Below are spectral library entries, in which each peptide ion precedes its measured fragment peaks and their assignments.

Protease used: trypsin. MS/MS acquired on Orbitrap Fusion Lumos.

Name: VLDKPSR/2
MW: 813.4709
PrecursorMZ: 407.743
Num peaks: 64
101.071 2
110.071 8
112.087 2 Imm-R-17
115.087 1
116.071 1
120.081 1
129.102 46
130.087 2
136.076 10
147.113 3
157.110 1 y_1-18
158.092 2 y_1-17
167.080 2 int. PS-18
175.072 1
175.119 18 y_1
183.113 2
184.108 2
185.092 2 int. PS
185.165 48 a_2
189.087 2
201.123 3 int. LD-28
202.119 2
203.066 1
209.091 4
213.160 8 b_2
226.118 13
229.118 3 int. LD
235.640 4 y_4-17(2+)
244.129 8 int. DK
244.153 7 y_4(2+)
245.125 3 y_2-17
249.160 5
262.151 3 y_2
279.097 3
282.145 2
299.171 3
304.114 1
311.182 2
324.166 1
328.187 2 b_3
339.201 2
341.193 4 y_3-18
342.176 15 y_3-17
359.203 74 y_3
447.230 3
453.246 1
467.178 1
469.289 4 y_4-18
470.272 6 y_4-17
487.298 92 y_4
513.350 2
542.298 1
577.263 2
584.314 3 y_5-18
585.301 9 y_5-17
602.325 100 y_5
612.305 1
697.396 5
697.402 1 y_6-18
698.386 2 y_6-17
715.410 49 y_6
725.392 1
796.454 2
814.473 12 p
Confidence: 99%

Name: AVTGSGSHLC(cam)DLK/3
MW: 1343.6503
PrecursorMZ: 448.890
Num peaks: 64
110.071 12 Imm-H
129.102 25 y_1-18
130.086 17 y_1-17
131.081 7 int. TG-28
136.075 2
143.118 100 a_2
145.061 2 int. GS
147.113 33 y_1
159.076 11 int. TG
171.113 24 b_2
173.128 2 int. VT-28
201.123 2 int. VT
225.098 2 int. SH
228.098 2
242.186 6 y_2-18
251.149 4 int. HL
260.197 59 y_2
276.065 3 int. C(cam)D
289.140 3
369.152 2 int. SGSH
375.224 4 y_3
389.149 6 int. LC(cam)D
426.170 2
482.236 4
499.227 6
499.743 3 y_9-18(2+)
508.744 10 y_9(2+)
509.238 5
526.205 7 int. HLC(cam)D
527.219 7
528.235 3
535.253 18 y_4
539.255 5
592.774 4
606.285 2
612.310 4
613.226 3
622.293 4
640.301 8
648.338 17 y_5
670.261 6
757.291 12
783.334 3
785.398 18 y_6
796.298 3
800.335 4
814.315 17
824.355 2
870.373 3
872.428 3 y_7
872.441 3
897.351 7
915.361 35
925.345 6
927.399 4
929.453 19 y_8
999.453 2 y_9-17
1010.468 2
1016.483 8 y_9
1028.440 6
1073.504 30 y_10
1156.538 5 y_11-18
1174.549 26 y_11
1185.530 5
Confidence: 99%

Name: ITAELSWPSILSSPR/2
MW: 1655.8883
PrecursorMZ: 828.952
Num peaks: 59
100.493 2
102.055 3 Imm-E
104.839 2
120.081 8
121.685 2
127.934 2
136.075 2
142.924 3
147.113 2
148.149 4
159.091 4 Imm-W
170.431 2
173.091 5 int. TA
175.119 5 y_1
179.677 2
187.144 3 a_2
197.128 7 b_2-18
201.086 7 int. AE
201.123 12 int. LS
215.139 10 b_2
229.119 10
249.122 5
268.165 12 b_3-18
272.171 3 y_2
277.119 7
298.175 3 int. PSI
302.134 12 int. TAE
314.170 4 int. AEL
321.045 3
354.691 3
371.154 3
383.911 3
387.221 4 a_4
399.204 4
415.219 7 b_4
484.243 6
510.874 3
523.271 4
559.318 6 y_5
564.313 13
620.929 3
750.378 6
759.446 5
775.329 3
856.487 100 y_8
910.405 22
1023.466 5
1024.496 8
1042.568 31 y_9
1129.607 26 y_10
1130.596 27
1134.515 3
1152.537 14
1224.674 3 y_11-18
1242.683 15 y_11
1282.580 5
1428.661 5
1442.740 6
1443.762 4
Confidence: 99%